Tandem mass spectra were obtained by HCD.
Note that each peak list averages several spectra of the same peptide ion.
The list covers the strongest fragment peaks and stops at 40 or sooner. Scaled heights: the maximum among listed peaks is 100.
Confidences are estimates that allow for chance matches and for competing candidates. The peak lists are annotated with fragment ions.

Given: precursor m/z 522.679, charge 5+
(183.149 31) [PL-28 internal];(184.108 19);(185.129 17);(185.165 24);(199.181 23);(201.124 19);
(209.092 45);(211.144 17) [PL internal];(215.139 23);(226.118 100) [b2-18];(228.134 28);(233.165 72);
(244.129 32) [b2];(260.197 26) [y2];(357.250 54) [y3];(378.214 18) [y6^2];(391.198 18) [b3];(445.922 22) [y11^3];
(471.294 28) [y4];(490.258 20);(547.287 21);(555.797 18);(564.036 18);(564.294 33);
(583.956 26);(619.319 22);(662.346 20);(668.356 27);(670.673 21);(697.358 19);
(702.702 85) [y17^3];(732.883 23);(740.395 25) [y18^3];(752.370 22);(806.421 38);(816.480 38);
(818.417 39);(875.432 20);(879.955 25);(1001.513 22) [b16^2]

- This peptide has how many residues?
  A total of 21 residues.

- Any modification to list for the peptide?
  Yes. On the peptide: carbamidomethylation on C5.

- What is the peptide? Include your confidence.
  DKFIC[+57.0215]DRPLEVRPVEFHNPLK
Certainty: 0.99
Also possible: -

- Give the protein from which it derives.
  Acyl-CoA thioesterase 2 (tesB, P0AGG2), residues 150 to 170.

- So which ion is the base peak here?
  m/z 226.118 = b2-18; the first 2 residues (DK), charge 1+ after loss of water.